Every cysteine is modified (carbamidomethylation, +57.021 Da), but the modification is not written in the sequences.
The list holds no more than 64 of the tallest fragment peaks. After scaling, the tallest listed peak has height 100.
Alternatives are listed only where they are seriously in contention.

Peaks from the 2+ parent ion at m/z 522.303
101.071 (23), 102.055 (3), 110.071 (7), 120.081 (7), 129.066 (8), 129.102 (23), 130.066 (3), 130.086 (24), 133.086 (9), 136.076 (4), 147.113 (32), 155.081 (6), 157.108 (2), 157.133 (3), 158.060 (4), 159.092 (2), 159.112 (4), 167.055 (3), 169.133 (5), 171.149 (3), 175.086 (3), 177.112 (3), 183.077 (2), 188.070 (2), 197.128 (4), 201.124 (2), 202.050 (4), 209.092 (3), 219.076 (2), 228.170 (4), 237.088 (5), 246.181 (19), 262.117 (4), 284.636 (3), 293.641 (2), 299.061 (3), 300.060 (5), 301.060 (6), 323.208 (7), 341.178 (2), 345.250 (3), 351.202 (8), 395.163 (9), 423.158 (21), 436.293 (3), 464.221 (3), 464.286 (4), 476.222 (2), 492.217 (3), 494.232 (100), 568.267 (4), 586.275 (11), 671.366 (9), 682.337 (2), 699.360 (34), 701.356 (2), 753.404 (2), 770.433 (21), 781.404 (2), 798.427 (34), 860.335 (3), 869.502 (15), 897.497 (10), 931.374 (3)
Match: RPNMSIVVK - 0.98
Modified residues: none | Formula: C45H82N14O12S | Calculated monoisotopic mass: 1042.5957 Da | Bond coverage: 4 of 8 | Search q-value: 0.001 | Peptide ends: one end was not made by the enzyme
Fragment assignments: 798.427 [b7] | 699.360 [b6] | 147.113 [y1] | 130.086 [y1-NH3] | 129.102 [y1-H2O] | 770.433 [a7] | 246.181 [y2] | 869.502 [a8] | 586.275 [b5] | 897.497 [b8] | 671.366 [a6] | 228.170 [y2-H2O] | 568.267 [b5-H2O] | 345.250 [y3] | 284.636 [b5-H2O^2] | 781.404 [b7-NH3] | 341.178 [b6-H2O^2] | 293.641 [b5^2] | 682.337 [b6-NH3]

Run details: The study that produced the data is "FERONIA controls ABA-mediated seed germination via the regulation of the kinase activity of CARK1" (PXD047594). Organism: Arabidopsis thaliana. Sample details: material: immunoprecipitated protein; extract: immunoprecipitation, tryptic digest. Protease: trypsin. Recorded with HCD fragmentation (instrument: Q Exactive HF).